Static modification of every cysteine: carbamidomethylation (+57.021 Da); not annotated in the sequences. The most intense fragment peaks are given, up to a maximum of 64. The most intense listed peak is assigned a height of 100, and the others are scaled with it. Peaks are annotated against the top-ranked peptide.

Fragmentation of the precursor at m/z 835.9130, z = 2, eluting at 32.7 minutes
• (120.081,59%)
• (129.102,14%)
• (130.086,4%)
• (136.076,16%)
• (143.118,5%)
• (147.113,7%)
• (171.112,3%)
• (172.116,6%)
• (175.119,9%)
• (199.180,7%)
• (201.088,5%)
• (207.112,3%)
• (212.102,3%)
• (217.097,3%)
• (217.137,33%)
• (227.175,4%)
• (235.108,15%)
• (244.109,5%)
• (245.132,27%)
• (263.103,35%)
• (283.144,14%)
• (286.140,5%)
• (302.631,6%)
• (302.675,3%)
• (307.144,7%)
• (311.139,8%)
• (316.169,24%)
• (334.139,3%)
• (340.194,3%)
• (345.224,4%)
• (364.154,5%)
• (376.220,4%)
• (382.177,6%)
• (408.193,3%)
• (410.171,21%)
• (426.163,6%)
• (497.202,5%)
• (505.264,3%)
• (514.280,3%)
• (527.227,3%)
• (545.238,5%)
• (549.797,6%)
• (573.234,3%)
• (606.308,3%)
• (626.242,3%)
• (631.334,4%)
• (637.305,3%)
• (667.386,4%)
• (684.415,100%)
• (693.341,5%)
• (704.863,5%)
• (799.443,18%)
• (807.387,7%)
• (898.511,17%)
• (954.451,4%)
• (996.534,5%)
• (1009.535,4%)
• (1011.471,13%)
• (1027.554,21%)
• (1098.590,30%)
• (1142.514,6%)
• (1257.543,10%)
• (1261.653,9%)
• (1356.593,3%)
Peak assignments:
175.119: y1
345.224: y3
684.415: y6
799.443: y7
898.511: y8
1027.554: y9
514.280: y9 2+
1098.590: y10
549.797: y10 2+
1261.653: y11
631.334: y11 2+
704.863: y12 2+
263.103: b2
410.171: b3
573.234: b4
667.386: y6-NH3
1009.535: y9-H2O
235.108: a2
382.177: a3
545.238: a4
143.118: int AV-CO
171.112: int AV
201.088: int AE
212.102: int PN
283.144: int FY-CO
311.139: int FY
426.163: int DFY
497.202: int DFYA
120.081: immonium F
136.076: immonium Y
What it could be:
  FDFYAEVDPNKAVR, high
Modifications: none; Formula: C77H111N19O23; Monoisotopic mass: 1669.8100 Da; Error: +0.9 ppm; Explained intensity: 65%; Protein: Hsp90 co chaperone tebp (EmuJ_001059400, A0A068YKV0); Residues whose order the peaks leave open: F1-D2, P9-K11, A12-V13
Likely interfering peptide: MLAVDMGFNSTETQK (2+), giving y1 147.113, b2 245.132, b3 316.169, y3 376.220, y4 505.264, y5 606.308, y6 693.341, y7 807.387, y8 954.451, y9 1011.471, y10 1142.514, y11 1257.543

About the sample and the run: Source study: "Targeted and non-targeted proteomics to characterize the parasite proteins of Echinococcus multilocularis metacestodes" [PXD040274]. Sample species: Echinococcus multilocularis. Experimental condition: material: metacestode vesicle tissue; method: nanoLC C18, Q Exactive, data-dependent label-free. Digestion was done with trypsin. The fragments were produced by HCD.